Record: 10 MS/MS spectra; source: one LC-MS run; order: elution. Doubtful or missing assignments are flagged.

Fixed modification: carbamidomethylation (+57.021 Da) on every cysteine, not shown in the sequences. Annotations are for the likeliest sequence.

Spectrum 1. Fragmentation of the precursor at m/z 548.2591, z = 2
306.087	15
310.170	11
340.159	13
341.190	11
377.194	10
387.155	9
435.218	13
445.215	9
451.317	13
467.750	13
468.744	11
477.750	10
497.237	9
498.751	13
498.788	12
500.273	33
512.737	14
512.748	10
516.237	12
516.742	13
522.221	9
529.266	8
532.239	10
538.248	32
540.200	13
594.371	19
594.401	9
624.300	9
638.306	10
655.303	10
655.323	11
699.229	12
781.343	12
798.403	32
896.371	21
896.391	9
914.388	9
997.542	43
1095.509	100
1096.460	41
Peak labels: 781.343 y7, 896.371 y8, 512.737 y9 2+, 798.403 y8-H3PO4, 497.237 b5-H2O, 655.303 b7-H3PO4, 1095.509 prec
Plausible peptides:
1. AKDEAAS[Phospho]PVK 90%
Modified residues: phosphorylation on S7
Precursor mass error: +2.5 ppm

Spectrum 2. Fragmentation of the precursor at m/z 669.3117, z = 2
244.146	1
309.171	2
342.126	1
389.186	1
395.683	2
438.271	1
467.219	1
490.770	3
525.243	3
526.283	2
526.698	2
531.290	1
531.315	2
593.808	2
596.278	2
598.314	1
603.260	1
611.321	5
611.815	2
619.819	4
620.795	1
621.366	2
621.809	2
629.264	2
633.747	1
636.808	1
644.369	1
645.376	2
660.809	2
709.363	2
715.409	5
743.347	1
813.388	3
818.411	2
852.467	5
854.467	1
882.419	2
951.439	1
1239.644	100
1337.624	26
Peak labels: 629.264 y5, 813.388 y7, 525.243 b5, 596.278 b6, 709.363 b7, 531.290 y5-H3PO4, 644.369 y6-H3PO4, 715.409 y7-H3PO4, 852.467 y8-H3PO4, 467.219 y8-NH3 2+, 490.770 y9-H3PO4 2+, 526.283 y10-H3PO4 2+, 660.809 prec-NH3 2+, 1337.624 prec
Plausible peptides:
1. TSAQHALTSVS[Phospho]R 55%
2. TSAQHALTS[Phospho]VSR 25%
3. TSAQHALT[Phospho]SVSR 15%

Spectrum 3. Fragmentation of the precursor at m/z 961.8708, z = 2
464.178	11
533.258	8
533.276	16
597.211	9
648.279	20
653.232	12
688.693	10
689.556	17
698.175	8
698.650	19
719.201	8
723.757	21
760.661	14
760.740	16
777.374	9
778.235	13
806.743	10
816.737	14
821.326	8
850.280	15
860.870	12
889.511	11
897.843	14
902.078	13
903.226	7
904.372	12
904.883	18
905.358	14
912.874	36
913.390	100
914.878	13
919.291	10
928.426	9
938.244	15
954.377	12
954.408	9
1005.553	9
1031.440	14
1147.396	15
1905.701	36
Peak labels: 533.258 y4, 648.279 y5, 653.232 b5, 919.291 b7, 1147.396 b9, 821.326 b7-H3PO4, 912.874 prec-H3PO4 2+
Plausible peptides:
1. NKS[Phospho]NES[Phospho]VDIQDQEEK 90%
Modified residues: phosphorylation on S3 and phosphorylation on S6
Precursor mass error: -3.8 ppm

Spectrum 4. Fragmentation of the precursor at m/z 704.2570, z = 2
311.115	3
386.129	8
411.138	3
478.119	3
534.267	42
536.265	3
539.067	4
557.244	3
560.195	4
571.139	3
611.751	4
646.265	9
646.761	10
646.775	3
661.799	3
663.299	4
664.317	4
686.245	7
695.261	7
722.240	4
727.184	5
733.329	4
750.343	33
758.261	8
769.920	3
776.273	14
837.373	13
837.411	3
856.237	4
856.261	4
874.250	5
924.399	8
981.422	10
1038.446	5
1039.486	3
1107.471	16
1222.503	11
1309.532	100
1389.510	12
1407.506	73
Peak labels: 534.267 y4, 750.343 y6, 837.373 y7, 924.399 y8, 981.422 y9, 1038.446 y10, 571.139 b6, 874.250 b9, 1107.471 y11-H3PO4, 1222.503 y12-H3PO4, 611.751 y12-H3PO4 2+, 386.129 b5-H3PO4, 560.195 b7-H3PO4, 727.184 b8-H2O, 776.273 b9-H3PO4, 856.237 b9-H2O, 695.261 prec-H2O 2+, 1407.506 prec
Plausible peptides:
1. SDS[Phospho]GGSSSEPFDR 95%
Modified residues: phosphorylation on S3
Precursor mass error: +0.5 ppm

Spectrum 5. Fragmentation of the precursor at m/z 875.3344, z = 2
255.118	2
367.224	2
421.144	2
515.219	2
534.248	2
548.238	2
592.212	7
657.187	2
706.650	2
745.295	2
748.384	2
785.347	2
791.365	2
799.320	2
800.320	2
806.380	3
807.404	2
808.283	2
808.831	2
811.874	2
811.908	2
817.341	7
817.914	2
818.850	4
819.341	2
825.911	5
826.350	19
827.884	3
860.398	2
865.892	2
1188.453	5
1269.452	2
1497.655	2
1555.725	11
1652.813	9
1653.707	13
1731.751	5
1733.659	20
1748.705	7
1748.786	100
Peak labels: 806.380 y7, 1188.453 y10, 1269.452 b11, 826.350 prec-H3PO4 2+
Plausible peptides:
1. GHS[Phospho]SLTNS[Phospho]PLDSSCK 30%
2. GHSS[Phospho]LTNS[Phospho]PLDSSCK 25%
3. none of these 45%

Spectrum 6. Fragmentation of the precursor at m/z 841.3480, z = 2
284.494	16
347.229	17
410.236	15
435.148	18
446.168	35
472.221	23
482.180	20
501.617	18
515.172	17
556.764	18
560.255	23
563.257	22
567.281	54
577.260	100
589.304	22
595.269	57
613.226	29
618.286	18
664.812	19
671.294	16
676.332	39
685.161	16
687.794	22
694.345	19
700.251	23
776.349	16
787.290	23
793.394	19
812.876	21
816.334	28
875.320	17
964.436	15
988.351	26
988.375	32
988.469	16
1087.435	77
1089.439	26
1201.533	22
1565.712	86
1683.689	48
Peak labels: 613.226 y5, 700.251 y6, 787.290 y7, 988.351 y9, 1087.435 y10, 687.794 y13 2+, 482.180 b5, 595.269 b6, 694.345 b7, 776.349 y8-H3PO4, 577.260 b6-H2O, 676.332 b7-H2O, 964.436 b10-H2O, 567.281 a6
Plausible peptides:
1. GSYSSIVNSSSSS[Phospho]DPK 55%
2. GSYSSIVNSSSS[Phospho]SDPK 35%

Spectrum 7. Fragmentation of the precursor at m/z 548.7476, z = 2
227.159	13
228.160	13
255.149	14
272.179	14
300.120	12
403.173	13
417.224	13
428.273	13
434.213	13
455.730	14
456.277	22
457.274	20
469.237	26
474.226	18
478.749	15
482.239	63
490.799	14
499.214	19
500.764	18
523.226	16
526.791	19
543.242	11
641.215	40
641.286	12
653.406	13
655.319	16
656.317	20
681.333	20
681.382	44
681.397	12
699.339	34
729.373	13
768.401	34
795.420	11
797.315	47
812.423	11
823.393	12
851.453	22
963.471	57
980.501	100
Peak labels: 641.215 y5, 797.315 y6, 456.277 b3, 681.382 b5, 543.242 y5-H3PO4, 699.339 y6-H3PO4, 812.423 y7-H3PO4, 851.453 b7-H3PO4, 272.179 a2, 428.273 a3
Plausible peptides:
1. WIRPQTS[Phospho]E 60%
2. WIRPQT[Phospho]SE 35%

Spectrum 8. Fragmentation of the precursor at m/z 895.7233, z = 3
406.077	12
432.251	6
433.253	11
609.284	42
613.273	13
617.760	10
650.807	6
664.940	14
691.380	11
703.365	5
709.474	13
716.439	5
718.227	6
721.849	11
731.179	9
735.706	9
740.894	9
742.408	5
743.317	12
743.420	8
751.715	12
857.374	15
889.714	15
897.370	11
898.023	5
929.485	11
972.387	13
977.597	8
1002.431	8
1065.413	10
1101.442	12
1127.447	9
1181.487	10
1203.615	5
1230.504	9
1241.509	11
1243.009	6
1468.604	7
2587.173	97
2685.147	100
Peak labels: 432.251 y4, 742.408 y7, 609.284 y11 2+, 1468.604 b12, 972.387 b16 2+, 1127.447 b19 2+, 1241.509 b21 2+, 650.807 y12-H3PO4 2+, 889.714 prec-H2O 3+, 2685.147 prec
Plausible peptides:
1. LLNSTNREDEDT[Phospho]PPNS[Phospho]PNVDLGK 30%
2. LLNS[Phospho]TNREDEDTPPNS[Phospho]PNVDLGK 20%
3. LLNST[Phospho]NREDEDTPPNS[Phospho]PNVDLGK 10%
4. none of these 40%

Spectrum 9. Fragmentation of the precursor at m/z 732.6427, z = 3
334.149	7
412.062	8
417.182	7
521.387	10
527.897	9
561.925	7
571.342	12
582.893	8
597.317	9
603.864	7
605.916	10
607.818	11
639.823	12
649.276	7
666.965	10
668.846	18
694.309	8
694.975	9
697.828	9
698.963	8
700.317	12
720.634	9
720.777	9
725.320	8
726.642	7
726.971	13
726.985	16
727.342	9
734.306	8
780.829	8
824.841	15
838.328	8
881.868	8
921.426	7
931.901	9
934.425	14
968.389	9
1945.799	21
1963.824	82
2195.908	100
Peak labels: 921.426 y8, 639.823 y11 2+, 780.829 y13 2+, 931.901 y16 2+, 1963.824 y17, 698.963 y18 3+, 334.149 b3, 1945.799 y17-H2O, 417.182 b4-H2O, 726.642 prec-H2O 3+, 726.971 prec-NH3 3+
Plausible peptides:
1. TMTTNSS[Phospho]DPFLNSGTYHSR 70%
2. TMTTNS[Phospho]SDPFLNSGTYHSR 10%
3. TMTT[Phospho]NSSDPFLNSGTYHSR 5%
4. none of these 15%

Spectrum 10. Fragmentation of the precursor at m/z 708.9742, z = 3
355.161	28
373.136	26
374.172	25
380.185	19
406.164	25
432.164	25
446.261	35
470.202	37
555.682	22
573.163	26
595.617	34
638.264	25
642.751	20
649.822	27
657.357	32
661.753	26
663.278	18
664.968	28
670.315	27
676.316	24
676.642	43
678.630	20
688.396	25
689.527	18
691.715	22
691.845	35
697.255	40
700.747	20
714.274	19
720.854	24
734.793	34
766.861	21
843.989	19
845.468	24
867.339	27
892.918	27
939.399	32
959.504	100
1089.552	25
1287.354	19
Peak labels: 446.261 y4, 688.396 y6, 959.504 y9, 691.845 y13-H3PO4 2+, 714.274 b7-H3PO4, 676.316 prec-H3PO4 3+, 355.161 PQE internal, 373.136 QED internal
Plausible peptides:
1. NENTEGS[Phospho]PQEDGVELEGLK 85%
2. none of these 15%
Modified residues: phosphorylation on S7
Precursor mass error: +5.3 ppm

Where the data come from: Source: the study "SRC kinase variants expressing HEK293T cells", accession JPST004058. Origin (species): Homo sapiens. The sample: strain: HEK293T; material: cell lysate; extract: TiO2 phosphopeptide enrichment; genotype: GFP only (control). Peptides were produced with trypsin as the protease.